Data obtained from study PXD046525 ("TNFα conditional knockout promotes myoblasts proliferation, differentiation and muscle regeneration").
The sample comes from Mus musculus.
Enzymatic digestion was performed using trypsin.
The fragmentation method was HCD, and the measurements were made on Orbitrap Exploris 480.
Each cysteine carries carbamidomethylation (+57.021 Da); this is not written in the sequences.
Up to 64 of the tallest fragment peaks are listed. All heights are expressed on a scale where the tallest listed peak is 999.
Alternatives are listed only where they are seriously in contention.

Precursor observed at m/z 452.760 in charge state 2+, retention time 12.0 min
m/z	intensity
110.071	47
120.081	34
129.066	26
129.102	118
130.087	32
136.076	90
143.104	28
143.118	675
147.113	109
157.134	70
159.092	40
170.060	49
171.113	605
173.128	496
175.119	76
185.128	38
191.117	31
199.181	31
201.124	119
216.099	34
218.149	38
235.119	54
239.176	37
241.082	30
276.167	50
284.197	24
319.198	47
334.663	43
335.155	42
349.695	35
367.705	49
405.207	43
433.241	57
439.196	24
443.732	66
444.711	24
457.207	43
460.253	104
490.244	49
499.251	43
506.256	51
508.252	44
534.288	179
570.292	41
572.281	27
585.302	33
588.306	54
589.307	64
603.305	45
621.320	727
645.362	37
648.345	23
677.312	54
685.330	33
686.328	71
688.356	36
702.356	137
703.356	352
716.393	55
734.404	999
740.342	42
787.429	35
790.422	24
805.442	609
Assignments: 147.113 = y1 +K, 218.149 = y2 +A, 319.198 = y3 +T, 433.241 = y4 +N, 534.288 = y5 +T, 621.320 = y6 +S, 734.404 = y7 +L, 367.705 = y7++, 805.442 = y8 +A, 171.113 = b2 +VA, 284.197 = b3 +L, 129.102 = y1-H2O, 130.087 = y1-NH3, 201.124 = y2-NH3, 603.305 = y6-H2O, 716.393 = y7-H2O, 787.429 = y8-H2O, 143.118 = a2, 157.134 = internal AL-CO, 185.128 = internal AL, 216.099 = internal TN
Best hit: VALSTNTAK
Estimated confidence: 99%
Modifications: none; Molecular formula: C38H69N11O14; Theoretical neutral mass: 903.5025 Da; Intensity explained: 63%; Cleavage: one end was not made by the enzyme; Stretches of unproven order: none